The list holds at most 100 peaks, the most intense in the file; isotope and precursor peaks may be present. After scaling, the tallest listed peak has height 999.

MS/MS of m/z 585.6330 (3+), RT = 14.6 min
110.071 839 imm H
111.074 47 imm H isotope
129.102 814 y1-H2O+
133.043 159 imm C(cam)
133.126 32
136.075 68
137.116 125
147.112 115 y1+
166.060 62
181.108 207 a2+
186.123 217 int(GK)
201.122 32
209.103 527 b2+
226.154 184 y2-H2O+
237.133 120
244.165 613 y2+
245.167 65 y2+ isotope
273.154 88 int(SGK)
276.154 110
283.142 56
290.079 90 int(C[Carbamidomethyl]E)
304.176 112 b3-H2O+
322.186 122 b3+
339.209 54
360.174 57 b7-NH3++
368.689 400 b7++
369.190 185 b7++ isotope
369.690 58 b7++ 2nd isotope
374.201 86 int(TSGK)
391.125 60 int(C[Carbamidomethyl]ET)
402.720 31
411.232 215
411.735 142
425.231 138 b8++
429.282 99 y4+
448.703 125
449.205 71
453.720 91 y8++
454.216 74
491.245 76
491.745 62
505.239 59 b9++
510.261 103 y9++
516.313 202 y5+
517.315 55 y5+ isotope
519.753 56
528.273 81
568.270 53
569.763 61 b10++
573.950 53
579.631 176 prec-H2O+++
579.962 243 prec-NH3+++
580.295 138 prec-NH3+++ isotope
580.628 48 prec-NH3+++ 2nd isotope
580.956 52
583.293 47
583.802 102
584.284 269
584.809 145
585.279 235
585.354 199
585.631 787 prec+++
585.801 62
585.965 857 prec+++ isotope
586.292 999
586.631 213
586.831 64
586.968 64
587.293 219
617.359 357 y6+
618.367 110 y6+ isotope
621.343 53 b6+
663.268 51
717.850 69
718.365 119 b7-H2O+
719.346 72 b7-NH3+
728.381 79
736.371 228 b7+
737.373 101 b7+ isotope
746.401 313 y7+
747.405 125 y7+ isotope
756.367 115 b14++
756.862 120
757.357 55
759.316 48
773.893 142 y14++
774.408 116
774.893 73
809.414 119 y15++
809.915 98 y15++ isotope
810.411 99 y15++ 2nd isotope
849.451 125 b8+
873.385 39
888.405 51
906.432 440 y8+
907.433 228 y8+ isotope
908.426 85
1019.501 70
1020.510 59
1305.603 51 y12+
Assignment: HALKNGDIC[Carbamidomethyl]ETSGKPK - very strong
Mods: carbamidomethylation on C9
Chemical formula: C73H123N23O25S
Calculated monoisotopic mass: 1753.8781 Da
Matched intensity: 68%
Backbone bonds with an ion: 13 of 15
Source protein: Survival motor neuron protein (SMN1, Q16637)
Residues: 52-67
Protein's organism: Homo sapiens

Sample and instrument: Derived from Homo sapiens. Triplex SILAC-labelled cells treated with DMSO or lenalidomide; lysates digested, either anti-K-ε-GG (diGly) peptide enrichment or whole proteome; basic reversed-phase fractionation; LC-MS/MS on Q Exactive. Sample details: extract: whole proteome; method: triplex SILAC (light/medium/heavy), basic reversed-phase fractionation, Q Exactive; silac mix: light lenalidomide 1 uM, medium lenalidomide 10 uM, heavy DMSO; fraction: 13. Digestion: trypsin. Frag. method: HCD.